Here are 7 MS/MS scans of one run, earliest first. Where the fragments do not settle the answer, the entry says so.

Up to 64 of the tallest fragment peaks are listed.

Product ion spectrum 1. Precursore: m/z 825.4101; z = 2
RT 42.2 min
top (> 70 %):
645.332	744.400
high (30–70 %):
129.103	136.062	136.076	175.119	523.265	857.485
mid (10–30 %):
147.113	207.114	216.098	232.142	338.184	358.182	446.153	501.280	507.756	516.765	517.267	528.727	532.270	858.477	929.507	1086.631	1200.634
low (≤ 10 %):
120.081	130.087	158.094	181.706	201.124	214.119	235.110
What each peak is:
* 175.119 = y(1) +R
* 232.142 = y(2) +G
* 501.280 = y(5) +PTA
* 645.332 = y(7) +GS
* 744.400 = y(8) +V
* 857.485 = y(9) +I
* 1200.634 = y(12) +DDI
* 235.110 = b(2) +YA
* 158.094 = y(1)-NH3
* 207.114 = a(2)
* 216.098 = internal SQ
* 446.153 = internal SQDD
* 136.076 = imm. Y
What it could be:
1. YASQDDIIVGSPTAGR (0.99)

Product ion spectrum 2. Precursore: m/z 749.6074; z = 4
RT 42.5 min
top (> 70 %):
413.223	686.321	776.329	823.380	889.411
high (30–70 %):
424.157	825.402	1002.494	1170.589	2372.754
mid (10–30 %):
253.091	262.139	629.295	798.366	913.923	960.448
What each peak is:
* 413.223 = y(3) +HTR
* 629.295 = y(5) +TD
* 686.321 = y(6) +G
* 823.380 = y(7) +H
* 960.448 = y(8) +H
* 1170.589 = y(10) +PI
* 776.329 = b(6)
* 889.411 = b(7) +L
* 1002.494 = b(8) +I
* 424.157 = internal DHGN
What it could be:
1. M(ox)REDDLLIITADHGNDPIHHGTDHTR (0.90)

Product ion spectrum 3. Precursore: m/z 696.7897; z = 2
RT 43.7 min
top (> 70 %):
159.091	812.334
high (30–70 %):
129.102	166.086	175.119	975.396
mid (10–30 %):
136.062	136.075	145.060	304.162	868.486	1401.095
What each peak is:
* 175.119 = y(1) +R
* 304.162 = y(2) +E
* 812.334 = y(6)
* 975.396 = y(7) +Y
* 145.060 = b(2) +SG
* 136.075 = imm. Y
* 159.091 = imm. W
What it could be:
1. SGSWYSYEEER (0.99)

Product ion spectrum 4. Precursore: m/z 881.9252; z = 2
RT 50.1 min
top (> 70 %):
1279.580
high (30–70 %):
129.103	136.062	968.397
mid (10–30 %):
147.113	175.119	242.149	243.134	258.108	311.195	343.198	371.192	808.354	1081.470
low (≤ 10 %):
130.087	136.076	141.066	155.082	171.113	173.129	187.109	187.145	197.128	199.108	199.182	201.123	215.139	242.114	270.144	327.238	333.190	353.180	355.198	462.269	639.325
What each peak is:
* 175.119 = y(1) +R
* 808.354 = y(7)
* 968.397 = y(8) +C(cam)
* 1081.470 = y(9) +I
* 1279.580 = y(11) +PT
* 243.134 = b(2) +LE
* 371.192 = b(4) +AG
* 353.180 = b(4)-H2O
* 215.139 = a(2)
* 343.198 = a(4)
* 171.113 = internal GL
* 199.108 = internal PT
* 242.149 = internal AGL
* 258.108 = internal EAG
What it could be:
1. LEAGLPTIC(cam)SETC(cam)VGR (0.90)

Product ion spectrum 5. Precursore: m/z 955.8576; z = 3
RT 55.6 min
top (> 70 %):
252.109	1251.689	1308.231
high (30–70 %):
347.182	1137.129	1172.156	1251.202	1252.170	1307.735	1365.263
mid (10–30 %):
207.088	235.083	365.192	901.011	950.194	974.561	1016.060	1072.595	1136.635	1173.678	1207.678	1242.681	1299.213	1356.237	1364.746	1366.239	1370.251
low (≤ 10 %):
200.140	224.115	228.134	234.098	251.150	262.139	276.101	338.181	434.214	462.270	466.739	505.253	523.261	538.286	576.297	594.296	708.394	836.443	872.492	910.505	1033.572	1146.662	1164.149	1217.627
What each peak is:
* 974.561 = y(10)
* 1217.627 = y(12) +NE
* 901.011 = y(17) 2+
* 1016.060 = y(19) 2+ +TE
* 1072.595 = y(20) 2+ +L
* 1136.635 = y(21) 2+ +Q
* 1172.156 = y(22) 2+ +A
* 1207.678 = y(23) 2+ +A
* 1251.202 = y(24) 2+ +S
* 1307.735 = y(25) 2+ +L
* 1364.746 = y(26) 2+ +N
* 252.109 = b(2) +HN
* 365.192 = b(3) +L
* 523.261 = b(5) +SA
* 262.139 = b(5) 2+
* 594.296 = b(6) +A
* 1242.681 = y(24)-NH3 2+
* 1299.213 = y(25)-NH3 2+
* 1356.237 = y(26)-NH3 2+
* 234.098 = b(2)-H2O
* 235.083 = b(2)-NH3
* 347.182 = b(3)-H2O
* 434.214 = b(4)-H2O
* 505.253 = b(5)-H2O
* 576.297 = b(6)-H2O
* 1252.170 = b(24)-H2O 2+
* 224.115 = a(2)
* 950.194 = parent-NH3 3+
* 200.140 = internal NL-CO
* 228.134 = internal NL
* 1137.129 = y(21) 2+ iso1
* 1308.231 = y(25) 2+ iso1
What it could be:
1. HNLSAAQLTEKVLSRNEGILTSTGAVR (0.90)

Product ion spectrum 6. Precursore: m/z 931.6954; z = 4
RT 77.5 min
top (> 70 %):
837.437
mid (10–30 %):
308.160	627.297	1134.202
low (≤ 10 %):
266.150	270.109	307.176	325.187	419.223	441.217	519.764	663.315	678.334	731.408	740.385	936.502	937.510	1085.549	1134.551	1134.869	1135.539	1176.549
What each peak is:
* 441.217 = y(3) +HER
* 627.297 = y(4) +W
* 740.385 = y(5) +L
* 837.437 = y(6) +P
* 419.223 = y(6) 2+
* 936.502 = y(7) +V
* 325.187 = b(3) +NPI
* 663.315 = y(10)-NH3 2+
* 307.176 = b(3)-H2O
* 308.160 = b(3)-NH3
* 937.510 = y(7) iso1
What it could be:
1. NPIGSENMTGMARVIRGYMMTAYENVPLWHER (0.60)

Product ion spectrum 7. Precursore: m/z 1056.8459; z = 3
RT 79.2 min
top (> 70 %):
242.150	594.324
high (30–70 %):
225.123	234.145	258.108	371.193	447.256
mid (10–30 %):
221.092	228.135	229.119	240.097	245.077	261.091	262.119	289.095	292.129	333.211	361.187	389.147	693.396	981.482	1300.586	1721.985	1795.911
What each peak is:
* 234.145 = y(2) +SK
* 333.211 = y(3) +V
* 447.256 = y(4) +N
* 594.324 = y(5) +F
* 693.396 = y(6) +V
* 981.482 = y(8) +C(cam)Q
* 242.150 = b(2) +IQ
* 371.193 = b(3) +E
* 225.123 = b(2)-NH3
* 228.135 = internal QV
* 229.119 = internal LD
* 240.097 = internal QE-H2O
* 245.077 = internal DE
* 258.108 = internal QE
* 261.091 = internal EM
* 262.119 = internal FN
* 289.095 = internal C(cam)Q
* 361.187 = internal VFN
* 389.147 = internal QEM
What it could be:
1. IQEMEEYILSHGTVSLDELC(cam)QVFNVSK (0.90)

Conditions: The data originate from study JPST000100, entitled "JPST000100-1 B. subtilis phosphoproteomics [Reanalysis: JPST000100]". The biological material was derived from Bacillus subtilis. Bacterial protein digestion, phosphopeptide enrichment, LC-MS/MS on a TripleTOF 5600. The sample: extract: phosphopeptide enrichment. Proteins were digested with trypsin. The experiment used TripleTOF 5600 as its mass spectrometer.